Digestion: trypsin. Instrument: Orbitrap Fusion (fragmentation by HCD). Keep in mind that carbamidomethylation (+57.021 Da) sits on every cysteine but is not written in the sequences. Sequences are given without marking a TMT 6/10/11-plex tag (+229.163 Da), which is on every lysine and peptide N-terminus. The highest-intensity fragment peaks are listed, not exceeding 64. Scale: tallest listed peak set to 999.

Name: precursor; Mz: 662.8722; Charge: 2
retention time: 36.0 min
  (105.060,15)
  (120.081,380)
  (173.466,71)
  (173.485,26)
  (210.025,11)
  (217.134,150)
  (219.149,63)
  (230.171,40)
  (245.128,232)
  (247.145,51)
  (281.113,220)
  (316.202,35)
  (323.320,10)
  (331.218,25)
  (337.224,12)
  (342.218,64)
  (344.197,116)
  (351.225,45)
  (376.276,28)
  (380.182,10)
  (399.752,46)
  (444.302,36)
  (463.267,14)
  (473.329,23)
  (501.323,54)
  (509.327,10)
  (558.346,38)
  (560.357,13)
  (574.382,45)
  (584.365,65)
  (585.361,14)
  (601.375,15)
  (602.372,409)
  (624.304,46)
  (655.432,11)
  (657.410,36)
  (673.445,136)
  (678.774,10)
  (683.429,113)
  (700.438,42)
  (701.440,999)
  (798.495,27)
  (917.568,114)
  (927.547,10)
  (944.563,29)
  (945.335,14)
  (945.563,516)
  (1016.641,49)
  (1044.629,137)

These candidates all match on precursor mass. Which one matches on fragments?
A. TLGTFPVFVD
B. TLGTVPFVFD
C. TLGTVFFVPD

B fits best. Matched fragment ions of the b and y series: 6 for A, 11 for B and 6 for C.

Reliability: 99%
Ion assignments:
- 281.113: y2 +FD
- 380.182: y3 +V
- 624.304: y5 +PF
- 331.218: b1 +T
- 444.302: b2 +L
- 501.323: b3 +G
- 602.372: b4 +T
- 701.440: b5 +V
- 798.495: b6 +P
- 945.563: b7 +F
- 1044.629: b8 +V
- 584.365: b4-H2O
- 683.429: b5-H2O
- 927.547: b7-H2O
- 473.329: a3
- 673.445: a5
- 917.568: a7
- 1016.641: a8
- 217.134: internal PF-CO
- 219.149: internal FV-CO
- 245.128: internal PF
- 247.145: internal FV
- 344.197: internal VPF
- 120.081: imm F
- 230.171: whole tag